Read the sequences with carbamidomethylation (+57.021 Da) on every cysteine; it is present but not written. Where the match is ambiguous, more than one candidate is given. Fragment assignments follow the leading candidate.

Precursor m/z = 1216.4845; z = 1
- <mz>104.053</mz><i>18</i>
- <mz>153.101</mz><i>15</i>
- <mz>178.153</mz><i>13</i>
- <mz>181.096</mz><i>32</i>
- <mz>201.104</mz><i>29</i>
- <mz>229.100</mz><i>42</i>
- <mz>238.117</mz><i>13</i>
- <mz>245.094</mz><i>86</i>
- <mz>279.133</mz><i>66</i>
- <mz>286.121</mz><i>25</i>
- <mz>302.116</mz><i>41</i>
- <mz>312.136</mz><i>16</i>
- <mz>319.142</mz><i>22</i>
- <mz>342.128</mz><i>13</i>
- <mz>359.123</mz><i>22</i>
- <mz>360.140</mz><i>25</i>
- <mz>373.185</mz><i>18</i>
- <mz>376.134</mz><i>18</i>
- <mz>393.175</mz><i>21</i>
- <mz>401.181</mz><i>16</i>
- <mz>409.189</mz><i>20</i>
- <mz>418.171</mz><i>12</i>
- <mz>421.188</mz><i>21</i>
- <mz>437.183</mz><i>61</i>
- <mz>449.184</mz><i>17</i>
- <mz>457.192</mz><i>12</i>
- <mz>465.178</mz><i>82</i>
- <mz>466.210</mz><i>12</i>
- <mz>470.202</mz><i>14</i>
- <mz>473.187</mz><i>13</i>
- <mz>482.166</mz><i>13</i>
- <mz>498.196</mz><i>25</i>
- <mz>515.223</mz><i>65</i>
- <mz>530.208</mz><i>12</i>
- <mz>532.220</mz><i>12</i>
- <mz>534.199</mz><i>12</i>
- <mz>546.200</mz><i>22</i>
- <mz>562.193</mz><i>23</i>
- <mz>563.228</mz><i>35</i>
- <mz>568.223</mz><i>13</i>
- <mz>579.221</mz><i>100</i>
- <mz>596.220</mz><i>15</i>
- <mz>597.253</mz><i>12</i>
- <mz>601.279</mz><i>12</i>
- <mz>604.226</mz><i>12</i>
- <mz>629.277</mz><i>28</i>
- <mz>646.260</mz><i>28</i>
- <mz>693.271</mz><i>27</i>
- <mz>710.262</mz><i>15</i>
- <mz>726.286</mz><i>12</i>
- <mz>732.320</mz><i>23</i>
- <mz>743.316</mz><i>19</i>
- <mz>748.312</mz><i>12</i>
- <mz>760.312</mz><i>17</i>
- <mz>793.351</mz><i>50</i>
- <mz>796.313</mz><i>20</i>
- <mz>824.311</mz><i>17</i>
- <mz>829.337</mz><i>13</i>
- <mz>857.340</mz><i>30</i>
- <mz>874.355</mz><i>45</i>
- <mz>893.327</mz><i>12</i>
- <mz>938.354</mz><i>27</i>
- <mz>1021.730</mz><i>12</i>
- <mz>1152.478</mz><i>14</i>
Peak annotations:
279.133  y2 +PY
393.175  y3 +N
857.340  y7
229.100  b2 +MP
360.140  b3 +M
457.192  b4 +P
604.226  b5 +M[Oxidation]
824.311  b7 +GY
938.354  b8 +N
793.351  y7-CH4SO
597.253  b6-CH4SO
760.312  b7-CH4SO
874.355  b8-CH4SO
201.104  a2
796.313  a7
1152.478  parent-CH4SO
104.053  imm M
First choice: MPMPM[Oxidation]GYNPY
Assignment confidence: 80%
Other contenders: MPM[Oxidation]PMGYNPY (confidence 15%)
Same sequence; the site is what is uncertain.
Protein match: Programmed cell death 6-interacting protein (PDCD6IP, Q8WUM4) | Location: 815-824

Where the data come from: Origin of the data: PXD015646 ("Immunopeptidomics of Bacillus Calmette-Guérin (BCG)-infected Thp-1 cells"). Conditions of this sample: organism: Homo sapiens infected with Mycobacterium bovis BCG; strain: THP-1; material: macrophage-like cells (PMA-differentiated); treatment: infection with BCG-GFP; extract: HLA class I-bound peptides (W6/32 immunoprecipitation); fraction: pooled odd HPLC fractions. No digest: the peptides were measured without adding a protease. Data were collected on Orbitrap Fusion Lumos.